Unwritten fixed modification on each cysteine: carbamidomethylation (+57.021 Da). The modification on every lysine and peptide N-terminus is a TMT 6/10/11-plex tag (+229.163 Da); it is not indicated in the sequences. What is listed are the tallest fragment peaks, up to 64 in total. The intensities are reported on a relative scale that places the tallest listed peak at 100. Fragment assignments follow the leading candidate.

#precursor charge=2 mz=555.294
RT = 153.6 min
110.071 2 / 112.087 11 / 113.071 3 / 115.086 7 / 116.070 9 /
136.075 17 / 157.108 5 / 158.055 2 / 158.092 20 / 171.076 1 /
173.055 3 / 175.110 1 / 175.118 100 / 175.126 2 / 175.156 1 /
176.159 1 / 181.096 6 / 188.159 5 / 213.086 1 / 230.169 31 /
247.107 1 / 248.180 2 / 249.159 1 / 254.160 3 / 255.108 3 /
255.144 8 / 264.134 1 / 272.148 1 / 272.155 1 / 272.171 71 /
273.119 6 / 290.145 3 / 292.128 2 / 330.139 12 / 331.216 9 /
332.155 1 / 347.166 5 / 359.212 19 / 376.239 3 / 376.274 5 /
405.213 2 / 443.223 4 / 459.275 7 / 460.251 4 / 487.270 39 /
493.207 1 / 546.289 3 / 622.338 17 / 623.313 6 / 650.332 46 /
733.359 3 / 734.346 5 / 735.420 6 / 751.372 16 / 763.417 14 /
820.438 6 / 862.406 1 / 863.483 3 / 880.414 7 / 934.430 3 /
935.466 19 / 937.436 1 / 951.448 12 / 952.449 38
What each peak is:
- 175.118: y_1
- 290.145: y_2
- 347.166: y_3
- 460.251: y_4
- 623.313: y_5
- 751.372: y_6
- 359.212: b_1
- 487.270: b_2
- 650.332: b_3
- 763.417: b_4
- 820.438: b_5
- 935.466: b_6
- 157.108: y_1-H2O
- 158.092: y_1-NH3
- 273.119: y_2-NH3
- 330.139: y_3-NH3
- 443.223: y_4-NH3
- 733.359: y_6-H2O
- 734.346: y_6-NH3
- 331.216: a_1
- 459.275: a_2
- 622.338: a_3
- 735.420: a_4
- 546.289: parent-H2O^2
- 173.055: int(GD)
- 264.134: int(QY-CO)
- 292.128: int(QY)
- 405.213: int(QYI)
- 112.087: imm R-NH3
- 136.075: imm Y
- 230.169: tag ion
Peptide: EQYIGDR
Conf.: 99%
Other contenders: none in contention
Bond coverage: 6 of 6
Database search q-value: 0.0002
Source protein: DSBA-like thioredoxin domain-containing protein (CHLRE_12g553700v5, A0A2K3D5Y7)
Position in protein: 135-141
Taxon: Chlamydomonas reinhardtii
Precursor neutral mass: 1108.573 Da

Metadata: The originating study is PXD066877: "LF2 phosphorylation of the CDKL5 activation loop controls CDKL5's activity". The sample was sourced from Chlamydomonas reinhardtii. The sample: method: TMT 6-plex, Q Exactive Plus. Enzymatic digestion was performed using trypsin. Fragmentation mode: HCD.